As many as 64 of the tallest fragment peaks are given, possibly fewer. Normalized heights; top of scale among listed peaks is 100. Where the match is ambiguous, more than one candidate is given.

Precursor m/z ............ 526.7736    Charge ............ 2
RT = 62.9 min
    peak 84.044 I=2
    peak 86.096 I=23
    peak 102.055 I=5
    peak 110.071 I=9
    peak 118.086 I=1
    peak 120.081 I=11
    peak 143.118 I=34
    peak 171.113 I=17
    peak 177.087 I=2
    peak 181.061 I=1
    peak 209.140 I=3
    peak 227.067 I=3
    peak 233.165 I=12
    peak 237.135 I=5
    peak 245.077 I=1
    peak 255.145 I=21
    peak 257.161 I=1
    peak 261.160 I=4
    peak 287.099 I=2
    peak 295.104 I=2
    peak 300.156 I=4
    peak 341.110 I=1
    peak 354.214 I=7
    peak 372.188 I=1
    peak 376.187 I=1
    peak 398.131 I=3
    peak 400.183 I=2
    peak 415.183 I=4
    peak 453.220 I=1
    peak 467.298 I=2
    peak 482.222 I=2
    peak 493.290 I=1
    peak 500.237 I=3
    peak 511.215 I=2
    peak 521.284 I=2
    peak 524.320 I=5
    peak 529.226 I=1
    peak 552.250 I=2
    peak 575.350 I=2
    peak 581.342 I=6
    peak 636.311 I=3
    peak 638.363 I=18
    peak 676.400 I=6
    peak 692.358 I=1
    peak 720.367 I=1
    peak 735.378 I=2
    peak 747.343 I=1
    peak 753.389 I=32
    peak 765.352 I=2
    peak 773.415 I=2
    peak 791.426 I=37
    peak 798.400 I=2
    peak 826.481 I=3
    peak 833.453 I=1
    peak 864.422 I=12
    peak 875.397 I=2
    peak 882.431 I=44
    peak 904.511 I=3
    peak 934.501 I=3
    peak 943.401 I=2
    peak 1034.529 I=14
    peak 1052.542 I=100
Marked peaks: y1 +V = 118.086; y2 +H = 255.145; y3 +V = 354.214; y4 +I = 467.298; y5 +G = 524.320; y6 +N = 638.363; b4 = 415.183; b5 +N = 529.226; b8 +GIV = 798.400; y2-H2O = 237.135; b5-H2O = 511.215; precursor = 1052.542; imm L/I = 86.096; imm H = 110.071
Proposed sequence: DIDANGIVHV [50%] or DIADNGIVHV [45%]
Probably co-isolated: FIDTSRITV (2+, m/z 526.29): b2 = 261.160; b3 = 376.187; y5 = 575.350; y6 = 676.400; b6 = 720.367; y7 = 791.426; b7 = 833.453; y8 = 904.511; b8 = 934.501

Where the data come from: Taxon: Homo sapiens. The sample: run type: fraction series; strain: SK-N-MC expressing HLA-A*02:01; material: cells; health: Ewing sarcoma; treatment: untreated; extract: HLA class I peptides (bb7.2 immunoprecipitation); fraction: 10. These peptides were analyzed without prior protease digestion. Recorded on Orbitrap Fusion.